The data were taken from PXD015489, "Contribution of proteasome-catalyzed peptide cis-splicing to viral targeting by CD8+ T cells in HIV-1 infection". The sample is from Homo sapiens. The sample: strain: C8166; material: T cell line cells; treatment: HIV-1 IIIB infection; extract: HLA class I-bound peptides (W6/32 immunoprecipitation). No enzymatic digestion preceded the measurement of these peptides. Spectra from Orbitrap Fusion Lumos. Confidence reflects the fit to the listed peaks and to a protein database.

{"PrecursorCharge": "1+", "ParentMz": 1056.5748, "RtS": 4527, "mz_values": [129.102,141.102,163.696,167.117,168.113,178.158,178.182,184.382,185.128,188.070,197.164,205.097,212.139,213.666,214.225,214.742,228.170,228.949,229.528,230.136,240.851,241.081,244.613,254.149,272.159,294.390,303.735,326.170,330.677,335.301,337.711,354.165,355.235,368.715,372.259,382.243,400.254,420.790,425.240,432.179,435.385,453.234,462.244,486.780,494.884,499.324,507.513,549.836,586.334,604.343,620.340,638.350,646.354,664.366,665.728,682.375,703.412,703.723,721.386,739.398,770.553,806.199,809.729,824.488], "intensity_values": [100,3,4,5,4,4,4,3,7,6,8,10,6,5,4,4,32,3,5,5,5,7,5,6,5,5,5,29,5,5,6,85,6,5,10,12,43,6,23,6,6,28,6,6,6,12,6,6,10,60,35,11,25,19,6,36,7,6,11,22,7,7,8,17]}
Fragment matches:
ion	m/z
y1+	205.097
b2+	241.081
int. TGL-H2O	254.149
int. TGL	272.159
a3+	326.170
b3+	354.165
int. KTGL	400.254
a4+	425.240
b4+	453.234
y5-H2O+	586.334
y5+	604.343
b6-H2O+	664.366
b6+	682.375
y6+	703.412
b7-H2O+	721.386
b7+	739.398
Match: (pyro)-QEIVKTGLW
Reliability: 99%
Mods: cyclisation to pyroglutamate on the N-terminus
Calculated monoisotopic mass: 1055.5651 Da
Error: +2.2 ppm
Intensity explained: 47%
Bond coverage: 6 of 8
Protein's organism: Homo sapiens
Observed mass: 1055.568 Da
Order taken from the database: Q1-E2, K5-T6